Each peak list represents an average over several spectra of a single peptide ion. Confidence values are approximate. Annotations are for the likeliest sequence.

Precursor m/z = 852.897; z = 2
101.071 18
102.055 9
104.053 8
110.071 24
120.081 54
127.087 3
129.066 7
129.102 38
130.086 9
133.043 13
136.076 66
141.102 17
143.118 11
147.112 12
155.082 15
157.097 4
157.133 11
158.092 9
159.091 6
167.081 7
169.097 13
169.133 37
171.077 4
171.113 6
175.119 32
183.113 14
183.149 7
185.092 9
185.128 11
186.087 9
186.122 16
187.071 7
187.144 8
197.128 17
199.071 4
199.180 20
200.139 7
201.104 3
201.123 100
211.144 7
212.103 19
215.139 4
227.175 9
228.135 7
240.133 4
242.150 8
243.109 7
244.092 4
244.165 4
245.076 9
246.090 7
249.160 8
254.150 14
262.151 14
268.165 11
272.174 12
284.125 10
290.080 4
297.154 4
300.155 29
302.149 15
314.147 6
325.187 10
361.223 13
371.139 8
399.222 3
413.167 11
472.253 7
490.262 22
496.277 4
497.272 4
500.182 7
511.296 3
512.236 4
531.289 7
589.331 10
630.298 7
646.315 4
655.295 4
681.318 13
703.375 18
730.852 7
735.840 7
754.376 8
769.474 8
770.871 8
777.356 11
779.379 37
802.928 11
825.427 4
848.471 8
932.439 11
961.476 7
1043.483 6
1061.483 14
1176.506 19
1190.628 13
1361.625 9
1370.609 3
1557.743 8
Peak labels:
y1 175.119
y2 262.151
y3 361.223
y4 490.262
y5 589.331
y6 703.375
y8 932.439
y9 1061.483
y10 1176.506
y12 1361.625
y12++ 681.318
y13++ 730.852
y14 1557.743
y14++ 779.379
y1-NH3 158.092
y4-H2O 472.253
y9-H2O 1043.483
y14-NH3++ 770.871
internal PVG 254.150
internal PVGKD 497.272
imm E 102.055
imm M 104.053
Peptide call: M[Oxidation]PVGKDENDNVEVSR (99%)
Modifications: oxidation on M1
Formula: C68H113N21O28S
Bond coverage: 12 of 14
Order taken from the database: G4-K5, N8-D9

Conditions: Derived from Escherichia coli. Fragmentation type: HCD.